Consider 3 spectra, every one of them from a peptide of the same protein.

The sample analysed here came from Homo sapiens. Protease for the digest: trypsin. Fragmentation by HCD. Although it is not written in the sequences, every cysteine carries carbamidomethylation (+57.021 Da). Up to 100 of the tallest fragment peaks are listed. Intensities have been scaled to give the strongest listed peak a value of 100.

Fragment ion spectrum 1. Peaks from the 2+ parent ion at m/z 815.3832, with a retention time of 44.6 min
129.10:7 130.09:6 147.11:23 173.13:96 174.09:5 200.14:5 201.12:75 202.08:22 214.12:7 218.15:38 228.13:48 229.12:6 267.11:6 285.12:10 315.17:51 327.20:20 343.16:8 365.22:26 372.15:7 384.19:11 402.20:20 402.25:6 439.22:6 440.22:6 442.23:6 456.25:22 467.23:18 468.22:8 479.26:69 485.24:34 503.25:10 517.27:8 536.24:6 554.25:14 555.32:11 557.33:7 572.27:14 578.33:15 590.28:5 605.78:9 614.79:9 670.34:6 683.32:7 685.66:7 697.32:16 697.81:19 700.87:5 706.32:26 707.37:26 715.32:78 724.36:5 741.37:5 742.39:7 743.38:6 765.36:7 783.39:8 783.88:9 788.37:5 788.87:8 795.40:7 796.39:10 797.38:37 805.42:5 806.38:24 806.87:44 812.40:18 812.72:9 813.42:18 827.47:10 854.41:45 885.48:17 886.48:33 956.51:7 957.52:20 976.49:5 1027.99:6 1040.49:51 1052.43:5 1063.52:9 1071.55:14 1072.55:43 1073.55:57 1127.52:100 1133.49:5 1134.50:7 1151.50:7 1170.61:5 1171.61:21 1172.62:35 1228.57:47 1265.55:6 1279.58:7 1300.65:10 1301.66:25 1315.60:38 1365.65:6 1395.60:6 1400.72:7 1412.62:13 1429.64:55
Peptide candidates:
1) TVNSTSWM(+15.99)EVNFAK, probability 99%
Ions assigned: 1127.52 -> y(9), 173.13 -> a(2), 715.32 -> y(12)++, 201.12 -> b(2), 479.26 -> y(4), 1429.64 -> y(12), 1040.49 -> y(8), 315.17 -> b(3), 1228.57 -> y(10), 854.41 -> y(7), 806.87 -> p-NH3++, 1315.60 -> y(11), 218.15 -> y(2), 485.24 -> b(5)-H2O, 365.22 -> y(3), 707.37 -> y(6), 706.32 -> y(12)-H2O++, 806.38 -> p-H2O++, 147.11 -> y(1), 202.08 -> NS internal, 402.20 -> b(4), 578.33 -> y(5), 572.27 -> b(6)-H2O, 1412.62 -> b(12), 384.19 -> b(4)-H2O, 503.25 -> b(5), 605.78 -> y(10)-H2O++, 1063.52 -> y(9)-CH4SO, 614.79 -> y(10)++, 343.16 -> EVN internal, 783.39 -> p-CH4SO++, 1134.50 -> b(10)-H2O 13C, 1151.50 -> b(10), 214.12 -> VN internal, 129.10 -> y(1)-H2O, 1395.60 -> b(12)-NH3, 130.09 -> y(1)-NH3, 229.12 -> EV internal, 1265.55 -> b(11), 1365.65 -> y(12)-CH4SO, 1133.49 -> b(10)-H2O, 976.49 -> y(8)-CH4SO, 590.28 -> b(6), 174.09 -> NS-CO internal, 1052.43 -> b(9), 200.14 -> y(2)-H2O

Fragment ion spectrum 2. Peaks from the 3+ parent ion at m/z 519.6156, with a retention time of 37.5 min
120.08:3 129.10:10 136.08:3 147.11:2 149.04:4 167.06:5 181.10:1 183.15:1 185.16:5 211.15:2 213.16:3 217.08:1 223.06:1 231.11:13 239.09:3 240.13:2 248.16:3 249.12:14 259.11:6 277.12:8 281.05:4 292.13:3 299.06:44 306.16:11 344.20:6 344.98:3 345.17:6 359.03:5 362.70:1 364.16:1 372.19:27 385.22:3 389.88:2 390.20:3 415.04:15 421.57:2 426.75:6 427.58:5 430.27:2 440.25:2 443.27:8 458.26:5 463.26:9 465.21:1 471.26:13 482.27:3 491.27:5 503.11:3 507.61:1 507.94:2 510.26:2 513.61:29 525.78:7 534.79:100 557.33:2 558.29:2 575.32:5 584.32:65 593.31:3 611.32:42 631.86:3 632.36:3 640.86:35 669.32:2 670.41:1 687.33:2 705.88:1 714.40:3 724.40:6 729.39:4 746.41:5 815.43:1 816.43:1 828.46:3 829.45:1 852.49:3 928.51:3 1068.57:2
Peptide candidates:
1) EFLVSEKLPEHTK, probability 99%
Ions assigned: 534.79 -> y(9)++, 584.32 -> y(10)++, 611.32 -> y(5), 640.86 -> y(11)++, 513.61 -> p-H2O+++, 372.19 -> b(3)-H2O, 249.12 -> a(2), 471.26 -> b(4)-H2O, 306.16 -> y(5)++, 129.10 -> y(1)-H2O, 277.12 -> b(2), 525.78 -> y(9)-H2O++, 345.17 -> SEK internal, 724.40 -> y(6), 259.11 -> b(2)-H2O, 426.75 -> y(7)++, 491.27 -> y(8)++, 575.32 -> y(10)-H2O++, 185.16 -> LV-CO internal, 427.58 -> y(11)+++, 458.26 -> SEKL internal, 213.16 -> LV internal, 248.16 -> y(2), 928.51 -> b(8)-H2O, 632.36 -> y(11)-H2O++ 13C, 385.22 -> y(3), 593.31 -> y(5)-H2O, 390.20 -> b(3), 120.08 -> imm(F), 852.49 -> y(7), 631.86 -> y(11)-H2O++, 714.40 -> y(12)++, 482.27 -> y(8)-H2O++, 389.88 -> y(10)+++, 211.15 -> LP internal, 1068.57 -> y(9), 687.33 -> b(6)-H2O, 147.11 -> y(1), 558.29 -> b(5)-H2O, 217.08 -> SE internal, 362.70 -> y(6)++, 815.43 -> b(7)-H2O, 364.16 -> PEH internal, 183.15 -> LP-CO internal, 465.21 -> PEHT internal, 705.88 -> y(12)-NH3++

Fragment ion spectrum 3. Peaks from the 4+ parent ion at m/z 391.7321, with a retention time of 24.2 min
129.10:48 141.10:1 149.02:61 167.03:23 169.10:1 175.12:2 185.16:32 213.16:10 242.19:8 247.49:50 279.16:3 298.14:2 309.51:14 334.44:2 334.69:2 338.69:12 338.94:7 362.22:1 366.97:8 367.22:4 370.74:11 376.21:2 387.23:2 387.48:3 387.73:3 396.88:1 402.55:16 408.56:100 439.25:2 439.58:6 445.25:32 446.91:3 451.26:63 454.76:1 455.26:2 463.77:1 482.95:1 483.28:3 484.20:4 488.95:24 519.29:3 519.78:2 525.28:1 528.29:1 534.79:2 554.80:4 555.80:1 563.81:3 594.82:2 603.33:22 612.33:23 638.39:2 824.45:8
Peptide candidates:
1) VLKPAEADGRRPVR, probability 99%
Ions assigned: 408.56 -> y(11)+++, 451.26 -> y(12)+++, 247.49 -> y(6)+++, 185.16 -> a(2), 488.95 -> y(13)+++, 612.33 -> y(11)++, 603.33 -> y(11)-H2O++, 309.51 -> y(8)+++, 338.69 -> y(12)++++, 370.74 -> y(6)++, 213.16 -> b(2), 242.19 -> LK internal, 824.45 -> b(8), 366.97 -> y(13)++++, 338.94 -> y(12)++++ 13C, 554.80 -> y(10)-H2O++, 367.22 -> y(13)++++ 13C, 484.20 -> PAEAD internal, 387.48 -> p-NH3++++, 563.81 -> y(10)++, 387.73 -> p-NH3++++ 13C, 519.29 -> b(10)++, 638.39 -> b(6), 387.23 -> p-H2O++++, 519.78 -> y(9)-NH3++, 455.26 -> y(8)-H2O++ 13C, 175.12 -> y(1), 298.14 -> PAE internal, 376.21 -> y(10)+++, 454.76 -> y(8)-H2O++, 463.77 -> y(8)++, 169.10 -> PA internal, 141.10 -> PA-CO internal, 528.29 -> y(9)++, 362.22 -> y(6)-NH3++

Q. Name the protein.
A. Interleukin-31 receptor subunit alpha (IL31RA, Q8NI17).

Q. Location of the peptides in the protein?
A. TVNSTSWMEVNFAK (164-177), VLKPAEADGRRPVR (235-248), EFLVSEKLPEHTK (717-729).

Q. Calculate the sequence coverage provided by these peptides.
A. Coverage: 41 of 732 residues, 6%.